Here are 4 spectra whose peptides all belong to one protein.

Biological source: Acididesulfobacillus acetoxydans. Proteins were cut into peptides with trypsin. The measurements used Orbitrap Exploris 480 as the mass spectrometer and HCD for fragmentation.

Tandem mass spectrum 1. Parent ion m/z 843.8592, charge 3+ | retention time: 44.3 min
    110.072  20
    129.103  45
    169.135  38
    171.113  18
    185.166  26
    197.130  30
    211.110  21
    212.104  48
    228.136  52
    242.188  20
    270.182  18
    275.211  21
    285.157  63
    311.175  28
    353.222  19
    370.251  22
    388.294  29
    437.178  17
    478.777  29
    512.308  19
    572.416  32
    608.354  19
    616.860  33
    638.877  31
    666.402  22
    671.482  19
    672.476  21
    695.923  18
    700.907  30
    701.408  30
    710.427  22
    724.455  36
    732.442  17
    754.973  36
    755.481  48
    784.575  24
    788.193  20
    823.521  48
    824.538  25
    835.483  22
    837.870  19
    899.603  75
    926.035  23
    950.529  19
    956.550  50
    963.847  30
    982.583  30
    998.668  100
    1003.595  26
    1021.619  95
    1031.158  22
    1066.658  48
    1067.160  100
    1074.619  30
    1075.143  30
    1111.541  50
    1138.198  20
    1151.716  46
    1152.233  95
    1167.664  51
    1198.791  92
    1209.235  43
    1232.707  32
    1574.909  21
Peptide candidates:
  LNGLAVRVPTPNVSLVDLVAILKK	0.99
Explained peaks:
| m/z | ion |
|---|---|
| 275.211 | y_2 |
| 388.294 | y_3 |
| 572.416 | y_5 |
| 671.482 | y_6 |
| 784.575 | y_7 |
| 899.603 | y_8 |
| 998.668 | y_9 |
| 1198.791 | y_11 |
| 754.973 | y_14++ |
| 1031.158 | y_19++ |
| 1066.658 | y_20++ |
| 1151.716 | y_22++ |
| 228.136 | b_2 |
| 285.157 | b_3 |
| 724.455 | b_7 |
| 823.521 | b_8 |
| 1021.619 | b_10 |
| 1232.707 | b_12 |
| 616.860 | b_12++ |
| 666.402 | b_13++ |
| 129.103 | y_1-H2O |
| 211.110 | b_2-NH3 |
| 1003.595 | b_10-H2O |
| 608.354 | b_12-NH3++ |
| 700.907 | b_14-H2O++ |
| 701.408 | b_14-NH3++ |
| 837.870 | prec-H2O+++ |
| 169.135 | internal VP-CO |
| 171.113 | internal GL |
| 197.130 | internal VP |
| 212.104 | internal PN |
| 242.188 | internal LK |
| 311.175 | internal PNV |
| 755.481 | y_14++ 13C |
| 1067.160 | y_20++ 13C |

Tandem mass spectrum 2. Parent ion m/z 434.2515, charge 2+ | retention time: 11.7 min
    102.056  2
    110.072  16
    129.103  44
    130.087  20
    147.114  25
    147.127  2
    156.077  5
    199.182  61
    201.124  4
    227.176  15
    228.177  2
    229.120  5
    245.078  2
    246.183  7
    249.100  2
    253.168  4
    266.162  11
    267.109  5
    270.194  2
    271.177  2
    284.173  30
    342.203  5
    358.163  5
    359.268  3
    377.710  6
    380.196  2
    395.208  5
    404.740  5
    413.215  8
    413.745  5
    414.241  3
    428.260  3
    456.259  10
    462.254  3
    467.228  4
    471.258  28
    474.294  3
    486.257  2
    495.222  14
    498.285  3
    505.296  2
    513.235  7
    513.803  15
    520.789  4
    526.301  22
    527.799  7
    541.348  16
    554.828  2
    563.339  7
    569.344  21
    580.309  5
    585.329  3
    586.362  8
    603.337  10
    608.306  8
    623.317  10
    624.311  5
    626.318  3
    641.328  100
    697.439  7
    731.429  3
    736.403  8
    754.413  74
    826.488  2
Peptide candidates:
  ILDLEHK	0.99
Explained peaks:
| m/z | ion |
|---|---|
| 147.114 | y_1 |
| 284.173 | y_2 |
| 413.215 | y_3 |
| 526.301 | y_4 |
| 641.328 | y_5 |
| 754.413 | y_6 |
| 377.710 | y_6++ |
| 227.176 | b_2 |
| 342.203 | b_3 |
| 129.103 | y_1-H2O |
| 130.087 | y_1-NH3 |
| 266.162 | y_2-H2O |
| 395.208 | y_3-H2O |
| 623.317 | y_5-H2O |
| 736.403 | y_6-H2O |
| 199.182 | a_2 |
| 201.124 | internal LD-CO |
| 229.120 | internal LD |
| 249.100 | internal EH-H2O |
| 267.109 | internal EH |
| 358.163 | internal DLE |
| 380.196 | internal LEH |
| 495.222 | internal DLEH |
| 102.056 | immonium E |
| 110.072 | immonium H |
Probable second peptide in the scan: IREGLKEDIVK, 3+, precursor 433.93. Ions: y_2 246.183, b_2 270.194, y_3 359.268, b_4 456.259, y_4 474.294, b_5 569.344, y_5 603.337, b_6 697.439, y_6 731.429

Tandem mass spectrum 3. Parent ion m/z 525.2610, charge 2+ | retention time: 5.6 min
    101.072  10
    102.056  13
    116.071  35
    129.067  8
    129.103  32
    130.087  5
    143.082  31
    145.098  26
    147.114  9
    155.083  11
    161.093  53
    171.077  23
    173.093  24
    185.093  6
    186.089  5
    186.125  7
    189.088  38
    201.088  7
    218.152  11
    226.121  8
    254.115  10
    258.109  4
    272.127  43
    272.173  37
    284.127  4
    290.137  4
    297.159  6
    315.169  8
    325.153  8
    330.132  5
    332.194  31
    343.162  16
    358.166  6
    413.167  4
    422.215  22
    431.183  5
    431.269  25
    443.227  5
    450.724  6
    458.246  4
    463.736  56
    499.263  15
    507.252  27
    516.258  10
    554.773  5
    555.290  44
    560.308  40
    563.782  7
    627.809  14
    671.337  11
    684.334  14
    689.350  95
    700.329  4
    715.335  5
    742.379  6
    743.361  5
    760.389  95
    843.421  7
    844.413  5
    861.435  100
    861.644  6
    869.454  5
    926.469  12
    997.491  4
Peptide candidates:
  STTAEEVNAK	0.99
Explained peaks:
| m/z | ion |
|---|---|
| 147.114 | y_1 |
| 218.152 | y_2 |
| 332.194 | y_3 |
| 431.269 | y_4 |
| 560.308 | y_5 |
| 689.350 | y_6 |
| 760.389 | y_7 |
| 861.435 | y_8 |
| 189.088 | b_2 |
| 290.137 | b_3 |
| 129.103 | y_1-H2O |
| 130.087 | y_1-NH3 |
| 315.169 | y_3-NH3 |
| 671.337 | y_6-H2O |
| 742.379 | y_7-H2O |
| 743.361 | y_7-NH3 |
| 843.421 | y_8-H2O |
| 844.413 | y_8-NH3 |
| 422.215 | y_8-H2O++ |
| 171.077 | b_2-H2O |
| 272.127 | b_3-H2O |
| 343.162 | b_4-H2O |
| 161.093 | a_2 |
| 516.258 | prec-H2O++ |
| 145.098 | internal TA-CO |
| 155.083 | internal TA-H2O |
| 173.093 | internal TA |
| 186.089 | internal NA |
| 201.088 | internal AE |
| 330.132 | internal AEE |
| 358.166 | internal EEV |
| 431.183 | internal TAEE |
| 102.056 | immonium E |

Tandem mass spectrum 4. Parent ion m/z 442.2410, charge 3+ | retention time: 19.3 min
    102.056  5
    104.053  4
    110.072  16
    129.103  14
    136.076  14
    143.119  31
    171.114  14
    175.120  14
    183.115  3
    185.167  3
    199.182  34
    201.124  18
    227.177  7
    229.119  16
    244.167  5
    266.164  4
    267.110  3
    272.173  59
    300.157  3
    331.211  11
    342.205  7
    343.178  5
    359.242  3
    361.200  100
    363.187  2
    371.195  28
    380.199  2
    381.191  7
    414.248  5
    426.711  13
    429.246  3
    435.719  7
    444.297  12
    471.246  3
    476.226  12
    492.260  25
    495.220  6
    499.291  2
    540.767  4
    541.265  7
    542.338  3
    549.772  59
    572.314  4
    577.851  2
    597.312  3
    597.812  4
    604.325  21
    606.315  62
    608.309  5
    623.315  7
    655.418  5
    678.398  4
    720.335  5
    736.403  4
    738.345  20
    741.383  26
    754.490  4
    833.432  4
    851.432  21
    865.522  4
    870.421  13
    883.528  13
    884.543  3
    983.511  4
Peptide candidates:
  ILDLEHKDWR	0.99
Explained peaks:
| m/z | ion |
|---|---|
| 175.120 | y_1 |
| 361.200 | y_2 |
| 476.226 | y_3 |
| 604.325 | y_4 |
| 741.383 | y_5 |
| 371.195 | y_5++ |
| 870.421 | y_6 |
| 435.719 | y_6++ |
| 983.511 | y_7 |
| 492.260 | y_7++ |
| 549.772 | y_8++ |
| 606.315 | y_9++ |
| 227.177 | b_2 |
| 342.205 | b_3 |
| 426.711 | y_6-H2O++ |
| 540.767 | y_8-H2O++ |
| 541.265 | y_8-NH3++ |
| 597.312 | y_9-H2O++ |
| 199.182 | a_2 |
| 201.124 | internal LD-CO |
| 229.119 | internal LD |
| 266.164 | internal HK |
| 267.110 | internal EH |
| 381.191 | internal HKD |
| 471.246 | internal LDLE |
| 495.220 | internal DLEH |
| 102.056 | immonium E |
| 110.072 | immonium H |
| 597.812 | y_9-H2O++ 13C |

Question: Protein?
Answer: Glyceraldehyde-3-phosphate dehydrogenase (DEACI_2591, A0A8S0X5T8).

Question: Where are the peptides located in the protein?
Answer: ILDLEHK (188-194), ILDLEHKDWR (188-197), LNGLAVRVPTPNVSLVDLVAILKK (228-251), STTAEEVNAK (252-261).

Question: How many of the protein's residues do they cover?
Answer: 44 of 336 residues (13%).